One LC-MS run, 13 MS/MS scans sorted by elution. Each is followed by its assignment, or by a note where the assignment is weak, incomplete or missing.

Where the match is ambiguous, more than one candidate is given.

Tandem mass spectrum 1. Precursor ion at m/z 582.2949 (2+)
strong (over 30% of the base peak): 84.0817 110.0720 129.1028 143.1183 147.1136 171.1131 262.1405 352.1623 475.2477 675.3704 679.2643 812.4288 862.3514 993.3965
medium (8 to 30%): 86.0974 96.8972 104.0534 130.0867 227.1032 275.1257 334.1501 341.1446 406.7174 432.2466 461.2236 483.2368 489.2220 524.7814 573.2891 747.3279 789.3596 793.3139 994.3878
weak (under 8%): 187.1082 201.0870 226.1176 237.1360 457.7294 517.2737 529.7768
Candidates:
  DVHHGSVGLDK (secure, 99%)
Error: +1.9 ppm | Protein's organism: Mus musculus | Measured neutral mass: 1162.575 Da
Annotation:
* 84.0817 = K-NH3 immonium
* 86.0974 = L/I immonium
* 110.0720 = H immonium
* 129.1028 = y1-H2O+
* 130.0867 = y1-NH3+
* 143.1183 = int GL-CO
* 147.1136 = y1+
* 171.1131 = int GL
* 187.1082 = a2+
* 237.1360 = int VH
* 262.1405 = y2+
* 275.1257 = int HH
* 334.1501 = b3-H2O+
* 352.1623 = b3+
* 406.7174 = y8++
* 432.2466 = y4+
* 461.2236 = a4+
* 475.2477 = y9++
* 489.2220 = b4+
* 524.7814 = y10++
* 573.2891 = prec-H2O++
* 675.3704 = y7+
* 789.3596 = b8+
* 812.4288 = y8+

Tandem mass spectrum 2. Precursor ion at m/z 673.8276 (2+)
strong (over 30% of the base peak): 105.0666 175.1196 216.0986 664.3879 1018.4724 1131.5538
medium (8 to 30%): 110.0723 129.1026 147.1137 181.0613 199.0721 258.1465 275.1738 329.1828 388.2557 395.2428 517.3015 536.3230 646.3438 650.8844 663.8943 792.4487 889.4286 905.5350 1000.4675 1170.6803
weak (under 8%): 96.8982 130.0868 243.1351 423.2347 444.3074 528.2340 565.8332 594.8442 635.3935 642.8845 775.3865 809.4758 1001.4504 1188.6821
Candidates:
  SQLQ[Deamidated]NEEELQK (secure, 98%)
Error: +3.3 ppm | Protein's organism: Mus musculus | Measured neutral mass: 1345.641 Da
Annotation:
* 129.1026 = y1-H2O+
* 130.0868 = y1-NH3+
* 147.1137 = y1+
* 199.0721 = b2-NH3+
* 216.0986 = b2+
* 243.1351 = int LQ[Deamidated]
* 258.1465 = y2-NH3+
* 275.1738 = y2+
* 329.1828 = b3+
* 388.2557 = y3+
* 517.3015 = y4+
* 646.3438 = y5+
* 775.3865 = y6+
* 889.4286 = y7+
* 1000.4675 = y8-H2O+
* 1001.4504 = y8-NH3+
* 1018.4724 = y8+
* 1131.5538 = y9+

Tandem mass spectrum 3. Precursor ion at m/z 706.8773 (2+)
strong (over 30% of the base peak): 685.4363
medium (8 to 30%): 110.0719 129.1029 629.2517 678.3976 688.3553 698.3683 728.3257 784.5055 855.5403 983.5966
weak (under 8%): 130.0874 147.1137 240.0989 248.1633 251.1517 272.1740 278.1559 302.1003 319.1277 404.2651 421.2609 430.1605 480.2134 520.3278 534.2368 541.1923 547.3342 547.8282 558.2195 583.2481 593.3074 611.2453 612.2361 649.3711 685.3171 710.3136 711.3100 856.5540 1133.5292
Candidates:
  N[Deamidated]GEQQAVPALRTK (secure, 99%)
Error: -1.3 ppm | Protein's organism: Mus musculus | Measured neutral mass: 1411.740 Da
Annotation:
* 129.1029 = y1-H2O+
* 130.0874 = y1-NH3+
* 147.1137 = y1+
* 248.1633 = y2+
* 302.1003 = b3+
* 404.2651 = y3+
* 430.1605 = b4+
* 541.1923 = b5-NH3+
* 547.3342 = y10-H2O++
* 547.8282 = y10-NH3++
* 558.2195 = b5+
* 611.2453 = b6-H2O+
* 612.2361 = b6-NH3+
* 629.2517 = b6+
* 649.3711 = y12++
* 685.4363 = y6+
* 698.3683 = prec-NH3++
* 710.3136 = b7-H2O+
* 711.3100 = b7-NH3+
* 728.3257 = b7+
* 784.5055 = y7+
* 855.5403 = y8+
* 983.5966 = y9+

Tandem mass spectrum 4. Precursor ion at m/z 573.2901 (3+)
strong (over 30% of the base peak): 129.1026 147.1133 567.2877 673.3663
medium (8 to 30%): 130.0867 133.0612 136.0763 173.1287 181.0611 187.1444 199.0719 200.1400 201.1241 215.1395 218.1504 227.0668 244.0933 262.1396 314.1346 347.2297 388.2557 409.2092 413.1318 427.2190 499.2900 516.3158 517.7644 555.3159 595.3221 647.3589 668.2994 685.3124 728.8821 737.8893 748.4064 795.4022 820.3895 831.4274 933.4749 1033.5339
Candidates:
  QDEGVRPSTTMQGLAK (secure, 99%)
Error: +1.2 ppm | Measured neutral mass: 1716.848 Da
Annotation:
* 129.1026 = y1-H2O+
* 130.0867 = y1-NH3+
* 147.1133 = y1+
* 200.1400 = y2-H2O+
* 201.1241 = y2-NH3+
* 218.1504 = y2+
* 227.0668 = b2-NH3+
* 244.0933 = b2+
* 388.2557 = y4+
* 413.1318 = b4-NH3+
* 499.2900 = y5-NH3+
* 516.3158 = y5+
* 567.2877 = prec-H2O+++
* 595.3221 = y11++
* 647.3589 = y6+
* 668.2994 = b6-NH3+
* 673.3663 = y13++
* 685.3124 = b13-H2O++
* 728.8821 = y14-H2O++
* 737.8893 = y14++
* 748.4064 = y7+
* 795.4022 = y15++
* 1033.5339 = y10+

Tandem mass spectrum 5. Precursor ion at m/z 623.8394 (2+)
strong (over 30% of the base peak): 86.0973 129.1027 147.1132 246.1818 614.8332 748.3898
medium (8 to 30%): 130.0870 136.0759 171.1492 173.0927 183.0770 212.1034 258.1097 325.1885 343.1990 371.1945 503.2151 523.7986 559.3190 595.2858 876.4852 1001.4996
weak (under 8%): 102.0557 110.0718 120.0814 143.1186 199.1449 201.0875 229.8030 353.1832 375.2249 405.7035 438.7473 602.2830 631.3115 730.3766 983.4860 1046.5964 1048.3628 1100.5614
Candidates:
  EAGLKPFEQ[Deamidated]VK (secure, 99%)
Error: +3.0 ppm | Protein's organism: Mus musculus | Measured neutral mass: 1245.664 Da
Annotation:
* 86.0973 = L/I immonium
* 102.0557 = a1+
* 120.0814 = F immonium
* 129.1027 = y1-H2O+
* 130.0870 = y1-NH3+
* 147.1132 = y1+
* 173.0927 = a2+
* 183.0770 = b2-H2O+
* 201.0875 = b2+
* 246.1818 = y2+
* 258.1097 = b3+
* 343.1990 = a4+
* 353.1832 = b4-H2O+
* 371.1945 = b4+
* 375.2249 = y3+
* 438.7473 = y7++
* 503.2151 = int PFEQ[Deamidated]
* 523.7986 = y9++
* 559.3190 = y10++
* 602.2830 = int PFEQ[Deamidated]V
* 614.8332 = prec-H2O++
* 730.3766 = y6-H2O+
* 748.3898 = y6+
* 876.4852 = y7+
* 983.4860 = b9-H2O+
* 1001.4996 = b9+
* 1046.5964 = y9+
* 1100.5614 = b10+

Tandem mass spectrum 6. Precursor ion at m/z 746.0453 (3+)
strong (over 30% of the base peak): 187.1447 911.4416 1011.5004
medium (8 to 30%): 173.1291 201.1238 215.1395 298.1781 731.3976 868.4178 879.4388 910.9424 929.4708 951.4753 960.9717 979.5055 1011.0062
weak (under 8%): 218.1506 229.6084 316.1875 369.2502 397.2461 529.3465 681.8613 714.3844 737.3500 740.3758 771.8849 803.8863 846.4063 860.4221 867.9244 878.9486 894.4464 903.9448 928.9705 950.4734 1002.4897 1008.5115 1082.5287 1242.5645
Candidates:
  TITVSQDEGVRPSTTM[Oxidation]Q[Deamidated]GLAK (favoured, 80%)
Measured neutral mass: 2235.114 Da
Annotation:
* 187.1447 = a2+
* 201.1238 = y2-NH3+
* 215.1395 = b2+
* 218.1506 = y2+
* 298.1781 = b3-H2O+
* 316.1875 = b3+
* 397.2461 = b4-H2O+
* 681.8613 = y13++
* 740.3758 = prec-NH3+++
* 803.8863 = y15++
* 860.4221 = b16++
* 867.9244 = y16++
* 879.4388 = y17-CH4SO++
* 911.4416 = y17++
* 928.9705 = y18-CH4SO++
* 929.4708 = y18-CH4SO++ iso1
* 960.9717 = y18++
* 979.5055 = y19-CH4SO++
* 1002.4897 = y19-H2O++
* 1011.5004 = y19++

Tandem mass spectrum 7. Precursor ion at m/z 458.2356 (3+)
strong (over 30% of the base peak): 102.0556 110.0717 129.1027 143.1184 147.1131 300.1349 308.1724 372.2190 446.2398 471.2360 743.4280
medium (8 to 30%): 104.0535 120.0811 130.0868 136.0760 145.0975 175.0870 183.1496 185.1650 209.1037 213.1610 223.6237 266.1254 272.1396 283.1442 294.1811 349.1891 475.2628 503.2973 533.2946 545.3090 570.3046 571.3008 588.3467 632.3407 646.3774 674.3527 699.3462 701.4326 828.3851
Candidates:
  AHVYVEEVPW[Oxidation]K (favoured, 75%)
Measured neutral mass: 1371.685 Da
Annotation:
* 102.0556 = E immonium
* 110.0717 = H immonium
* 129.1027 = y1-H2O+
* 130.0868 = y1-NH3+
* 136.0760 = Y immonium
* 147.1131 = y1+
* 209.1037 = b2+
* 223.6237 = y3++
* 272.1396 = int PW[Oxidation]-CO
* 300.1349 = int PW[Oxidation]
* 308.1724 = b3+
* 349.1891 = y2+
* 446.2398 = y3+
* 471.2360 = b4+
* 545.3090 = y4+
* 570.3046 = b5+
* 674.3527 = y5+
* 699.3462 = b6+
* 828.3851 = b7+

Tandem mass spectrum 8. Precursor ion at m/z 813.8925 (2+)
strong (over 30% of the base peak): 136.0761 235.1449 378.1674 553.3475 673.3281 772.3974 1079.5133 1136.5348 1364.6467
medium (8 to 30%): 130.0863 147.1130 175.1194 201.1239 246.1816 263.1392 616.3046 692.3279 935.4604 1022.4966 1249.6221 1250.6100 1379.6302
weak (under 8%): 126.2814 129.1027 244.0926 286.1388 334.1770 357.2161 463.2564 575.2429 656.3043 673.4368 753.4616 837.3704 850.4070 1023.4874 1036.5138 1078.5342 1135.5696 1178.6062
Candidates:
  YVDLGGSYVGPTQN[Deamidated]R (favoured, 65%)
  YVDLGGSYVGPTQ[Deamidated]NR (outside chance, 30%)
Localization is not certain.
Protein's organism: Mus musculus | Measured neutral mass: 1625.770 Da
Annotation for the leading candidate:
* 136.0761 = Y immonium
* 175.1194 = y1+
* 235.1449 = a2+
* 244.0926 = int QN[Deamidated]
* 263.1392 = b2+
* 286.1388 = int DLG
* 378.1674 = b3+
* 616.3046 = y5+
* 656.3043 = y6-NH3+
* 673.3281 = y6+
* 692.3279 = b7+
* 772.3974 = y7+
* 935.4604 = y8+
* 1022.4966 = y9+
* 1079.5133 = y10+
* 1136.5348 = y11+
* 1249.6221 = y12+
* 1364.6467 = y13+

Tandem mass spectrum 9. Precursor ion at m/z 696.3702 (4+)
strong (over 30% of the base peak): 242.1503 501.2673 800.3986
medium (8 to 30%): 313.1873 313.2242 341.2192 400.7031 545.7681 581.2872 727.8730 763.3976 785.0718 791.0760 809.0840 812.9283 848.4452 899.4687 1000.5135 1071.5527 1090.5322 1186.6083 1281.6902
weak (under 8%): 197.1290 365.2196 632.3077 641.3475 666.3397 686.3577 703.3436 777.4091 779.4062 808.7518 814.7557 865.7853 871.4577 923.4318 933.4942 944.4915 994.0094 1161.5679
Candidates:
  AVAVAPTSVHSSVGHTPIATVPAMPQEK (probable, 90%)
Error: +1.2 ppm | Protein's organism: Mus musculus | Measured neutral mass: 2781.452 Da
Annotation:
* 197.1290 = int VP
* 242.1503 = b3+
* 313.2242 = a4+
* 341.2192 = b4+
* 400.7031 = y7++
* 501.2673 = y4+
* 632.3077 = y5+
* 641.3475 = y12++
* 703.3436 = y6+
* 791.0760 = y23+++
* 800.3986 = y7+
* 814.7557 = y24+++
* 871.4577 = y26+++
* 899.4687 = y8+
* 933.4942 = b20-H2O++
* 994.0094 = y19++
* 1000.5135 = y9+
* 1071.5527 = y10+
* 1281.6902 = y12+

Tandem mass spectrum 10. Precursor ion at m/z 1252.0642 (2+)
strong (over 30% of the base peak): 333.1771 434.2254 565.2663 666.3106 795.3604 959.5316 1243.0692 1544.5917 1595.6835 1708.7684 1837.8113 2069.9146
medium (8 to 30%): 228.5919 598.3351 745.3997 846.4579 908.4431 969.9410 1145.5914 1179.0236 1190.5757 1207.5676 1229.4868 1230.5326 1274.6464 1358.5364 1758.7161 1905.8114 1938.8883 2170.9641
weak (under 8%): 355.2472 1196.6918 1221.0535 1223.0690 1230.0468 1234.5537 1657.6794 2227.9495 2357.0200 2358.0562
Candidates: unassigned
Measured neutral mass: 2502.114 Da

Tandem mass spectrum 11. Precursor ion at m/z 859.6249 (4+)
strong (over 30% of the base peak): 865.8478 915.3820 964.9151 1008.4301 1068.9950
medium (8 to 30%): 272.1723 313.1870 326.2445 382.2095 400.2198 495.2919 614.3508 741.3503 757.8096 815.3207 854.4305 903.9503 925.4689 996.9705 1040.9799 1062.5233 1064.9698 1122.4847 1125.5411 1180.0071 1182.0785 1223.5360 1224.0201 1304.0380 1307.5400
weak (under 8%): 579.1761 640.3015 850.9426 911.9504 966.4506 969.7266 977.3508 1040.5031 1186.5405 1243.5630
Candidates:
  AIQSLTDTC[Carbamidomethyl]SDDLSVVTDC[Carbamidomethyl]M[Dioxidation]EHALTAC[Carbamidomethyl]HPR (probable, 90%)
Error: -4.1 ppm | Protein's organism: Mus musculus | Measured neutral mass: 3434.470 Da
Annotation:
* 272.1723 = y2+
* 313.1870 = b3+
* 382.2095 = b4-H2O+
* 400.2198 = b4+
* 495.2919 = b5-H2O+
* 614.3508 = b6+
* 640.3015 = y5+
* 741.3503 = y6+
* 757.8096 = y12++
* 815.3207 = y13++
* 854.4305 = y7+
* 865.8478 = y14++
* 915.3820 = y15++
* 925.4689 = y8+
* 964.9151 = y16++
* 1008.4301 = y17++
* 1062.5233 = y9+
* 1064.9698 = y18++
* 1122.4847 = y19++
* 1180.0071 = y20++
* 1223.5360 = y21++
* 1307.5400 = b12+

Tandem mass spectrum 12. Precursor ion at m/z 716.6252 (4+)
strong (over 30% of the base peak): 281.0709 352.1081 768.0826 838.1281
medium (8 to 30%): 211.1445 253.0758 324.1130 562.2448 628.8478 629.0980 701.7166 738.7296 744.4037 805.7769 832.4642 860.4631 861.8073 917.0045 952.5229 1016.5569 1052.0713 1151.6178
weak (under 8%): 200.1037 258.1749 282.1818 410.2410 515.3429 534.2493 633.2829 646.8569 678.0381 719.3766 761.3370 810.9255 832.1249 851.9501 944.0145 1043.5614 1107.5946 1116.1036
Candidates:
  C[Pyro-carbamidomethyl]HAPLAQAQALVTSELERFQDRLAR (favoured, 75%)
Measured neutral mass: 2862.472 Da
Annotation:
* 200.1037 = int AQ
* 211.1445 = int PL
* 253.0758 = a2+
* 258.1749 = y4++
* 281.0709 = b2+
* 282.1818 = int APL
* 324.1130 = a3+
* 352.1081 = b3+
* 410.2410 = int PLAQ
* 515.3429 = y4+
* 534.2493 = a5+
* 562.2448 = b5+
* 628.8478 = y22++++
* 629.0980 = y22++++ iso1
* 633.2829 = b6+
* 678.0381 = y17+++
* 701.7166 = y18+++
* 744.4037 = y19+++
* 761.3370 = b7+
* 768.0826 = y20+++
* 805.7769 = y21+++
* 810.9255 = y13++
* 838.1281 = y22+++
* 851.9501 = y14-NH3++
* 860.4631 = y14++
* 861.8073 = y23+++
* 917.0045 = y15++
* 944.0145 = y16-NH3++
* 952.5229 = y16++
* 1016.5569 = y17++
* 1043.5614 = y18-NH3++
* 1052.0713 = y18++
* 1107.5946 = y19-NH3++
* 1116.1036 = y19++
* 1151.6178 = y20++

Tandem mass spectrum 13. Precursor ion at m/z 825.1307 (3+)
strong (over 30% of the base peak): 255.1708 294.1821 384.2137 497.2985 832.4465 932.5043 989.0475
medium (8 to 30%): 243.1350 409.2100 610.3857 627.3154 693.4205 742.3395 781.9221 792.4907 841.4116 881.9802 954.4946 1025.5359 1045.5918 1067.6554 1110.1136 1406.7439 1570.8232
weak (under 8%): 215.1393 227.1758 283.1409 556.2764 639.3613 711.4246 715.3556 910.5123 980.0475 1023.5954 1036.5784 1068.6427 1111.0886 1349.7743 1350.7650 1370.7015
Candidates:
  [Formyl]-ILELLTVTRPNAVALVDAFDFK (probable, 90%)
Error: +3.0 ppm | Measured neutral mass: 2472.370 Da
Annotation:
* 215.1393 = int LT
* 227.1758 = a2+
* 243.1350 = int LE
* 255.1708 = b2+
* 283.1409 = int PNA
* 294.1821 = y2+
* 384.2137 = b3+
* 409.2100 = y3+
* 497.2985 = b4+
* 556.2764 = y4+
* 610.3857 = b5+
* 627.3154 = y5+
* 693.4205 = b6-H2O+
* 711.4246 = b6+
* 742.3395 = y6+
* 781.9221 = y14++
* 792.4907 = b7-H2O+
* 832.4465 = y15++
* 841.4116 = y7+
* 881.9802 = y16++
* 932.5043 = y17++
* 954.4946 = y8+
* 980.0475 = y18-H2O++
* 989.0475 = y18++
* 1025.5359 = y9+
* 1036.5784 = y19-H2O++
* 1045.5918 = y19++
* 1067.6554 = b9+
* 1110.1136 = y20++
* 1349.7743 = b12+
* 1406.7439 = y13+

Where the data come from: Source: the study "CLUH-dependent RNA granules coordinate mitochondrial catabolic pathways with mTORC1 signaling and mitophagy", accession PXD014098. The sample is from Mus musculus. The study asks how the mRNA-binding protein CLUH organises mitochondrial metabolism in liver cells in response to nutrients. Label-free proteomics compared primary hepatocytes from liver-specific Cluh knockout mice and wild-type littermates, under basal glucose-rich medium and after 2 h of HBSS starvation. Sample conditions: material: primary hepatocytes; genotype: liver-specific Cluh knockout. Peptides were generated by digestion with trypsin. Instrument = Q Exactive; fragmentation = HCD.